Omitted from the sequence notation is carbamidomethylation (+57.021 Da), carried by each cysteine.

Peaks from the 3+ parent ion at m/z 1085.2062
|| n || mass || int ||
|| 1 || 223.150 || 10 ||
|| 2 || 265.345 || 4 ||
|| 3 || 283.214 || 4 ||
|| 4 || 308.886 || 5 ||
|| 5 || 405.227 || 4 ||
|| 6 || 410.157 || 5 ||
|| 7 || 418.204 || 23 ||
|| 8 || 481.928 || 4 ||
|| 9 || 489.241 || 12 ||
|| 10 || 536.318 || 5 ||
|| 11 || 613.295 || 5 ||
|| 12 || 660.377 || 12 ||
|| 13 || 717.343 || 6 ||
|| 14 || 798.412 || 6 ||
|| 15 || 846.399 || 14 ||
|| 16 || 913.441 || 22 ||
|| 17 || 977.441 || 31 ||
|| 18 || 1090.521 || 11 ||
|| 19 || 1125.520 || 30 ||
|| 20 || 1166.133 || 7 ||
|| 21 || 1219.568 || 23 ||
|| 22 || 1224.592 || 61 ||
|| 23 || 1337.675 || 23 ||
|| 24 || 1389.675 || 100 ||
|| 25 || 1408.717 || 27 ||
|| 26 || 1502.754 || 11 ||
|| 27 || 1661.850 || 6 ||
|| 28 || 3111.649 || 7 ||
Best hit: TIIHAFDDPDVIAGQGTIGLELMEDLAGADR 99%
Monoisotopic mass: 3252.5973 Da; Mass error: -0.1 ppm; Explained intensity: 85%; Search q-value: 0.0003; Source protein: threonine ammonia-lyase (ilvA, A0A060HEX9); Protein positions: 155-185; Observed mass: 3252.597 Da; Order not shown by the fragments: T1-A5, F6-D7, P9-D10, G14-T17, G19-L20, D25-L26, G28-R31
Identified fragments:
y_4	418.204
y_5	489.241
y_7	717.343
y_8	846.399
y_9	977.441
y_10	1090.521
y_11	1219.568
y_13	1389.675
y_14	1502.754
b_5	536.318
b_7	798.412
b_8	913.441
b_10	1125.520
b_11	1224.592
b_12	1337.675
b_13	1408.717

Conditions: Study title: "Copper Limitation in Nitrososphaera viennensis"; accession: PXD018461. Organism(s): Nitrososphaera viennensis EN76. Sample details: strain: EN76; material: cells; treatment: copper limitation (TETA chelator); time: 13 days; extract: TRIzol protein extract. For digestion, trypsin was used. These spectra were measured on Q Exactive Plus. Fragments with a clear isotope pattern were recalculated as singly charged ions.